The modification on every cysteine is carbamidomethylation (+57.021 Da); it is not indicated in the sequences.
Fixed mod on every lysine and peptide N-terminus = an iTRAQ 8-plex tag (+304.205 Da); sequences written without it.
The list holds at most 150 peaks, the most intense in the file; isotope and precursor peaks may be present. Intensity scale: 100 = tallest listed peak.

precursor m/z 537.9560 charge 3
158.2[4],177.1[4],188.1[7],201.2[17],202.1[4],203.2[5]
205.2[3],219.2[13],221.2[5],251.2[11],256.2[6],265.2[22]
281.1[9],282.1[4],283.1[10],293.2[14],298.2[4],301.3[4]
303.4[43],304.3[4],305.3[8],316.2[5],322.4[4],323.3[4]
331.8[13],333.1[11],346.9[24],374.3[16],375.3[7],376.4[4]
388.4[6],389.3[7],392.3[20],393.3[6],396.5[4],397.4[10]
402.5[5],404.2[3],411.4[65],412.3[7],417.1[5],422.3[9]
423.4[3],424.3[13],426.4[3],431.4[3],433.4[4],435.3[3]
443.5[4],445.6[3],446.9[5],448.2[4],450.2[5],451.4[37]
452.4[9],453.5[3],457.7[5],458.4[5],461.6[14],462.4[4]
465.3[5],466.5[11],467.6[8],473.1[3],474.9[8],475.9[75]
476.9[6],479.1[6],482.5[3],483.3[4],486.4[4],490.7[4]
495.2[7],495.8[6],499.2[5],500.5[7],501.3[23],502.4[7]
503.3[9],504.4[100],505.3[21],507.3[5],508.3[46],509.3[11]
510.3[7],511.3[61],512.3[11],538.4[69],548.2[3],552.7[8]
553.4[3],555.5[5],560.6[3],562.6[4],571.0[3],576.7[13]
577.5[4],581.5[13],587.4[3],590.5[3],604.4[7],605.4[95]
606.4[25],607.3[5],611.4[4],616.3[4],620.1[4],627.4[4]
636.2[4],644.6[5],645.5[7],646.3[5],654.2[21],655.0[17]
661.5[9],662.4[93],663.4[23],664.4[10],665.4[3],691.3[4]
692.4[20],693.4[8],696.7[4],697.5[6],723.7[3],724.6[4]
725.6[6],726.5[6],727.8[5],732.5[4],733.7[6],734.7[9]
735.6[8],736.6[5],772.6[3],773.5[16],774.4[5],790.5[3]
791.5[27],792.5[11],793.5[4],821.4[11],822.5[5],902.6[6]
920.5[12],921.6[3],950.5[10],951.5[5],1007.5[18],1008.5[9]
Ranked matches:
* SHYEEGPGK (0.99)
PTMs: only the fixed ones | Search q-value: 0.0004 | Stretches of unproven order: none
Annotation: y1 (451.4) | y2 (508.3) | y3 (605.4) | y3²⁺ (303.4) | y4 (662.4) | y4²⁺ (331.8) | y5 (791.5) | y6 (920.5) | b1 (392.3) | b2²⁺ (265.2) | b3 (692.4) | b3²⁺ (346.9) | b4 (821.4) | b4²⁺ (411.4) | b5 (950.5) | b5²⁺ (475.9) | b6 (1007.5) | b6²⁺ (504.4) | b8²⁺ (581.5) | y5-H2O (773.5) | b2-H2O (511.3) | a2 (501.3) | b1 iso1 (393.3) | y1 iso1 (452.4) | y2 iso1 (509.3) | b2-H2O iso1 (512.3) | y3 iso1 (606.4) | y4 iso1 (663.4) | b3 iso1 (693.4) | y5 iso1 (792.5) | b4 iso1 (822.5) | y6 iso1 (921.6) | b5 iso1 (951.5) | b6 iso1 (1008.5)

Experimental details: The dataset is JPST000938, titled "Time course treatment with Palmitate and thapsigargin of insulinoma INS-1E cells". Source species: Rattus rattus. Sample conditions: material: INS-1E insulinoma cells; strain: INS-1E. Cleaved with trypsin. Fragmentation by CID; spectra measured on LTQ Orbitrap Velos. Expect fragment mass errors of up to 0.5 m/z.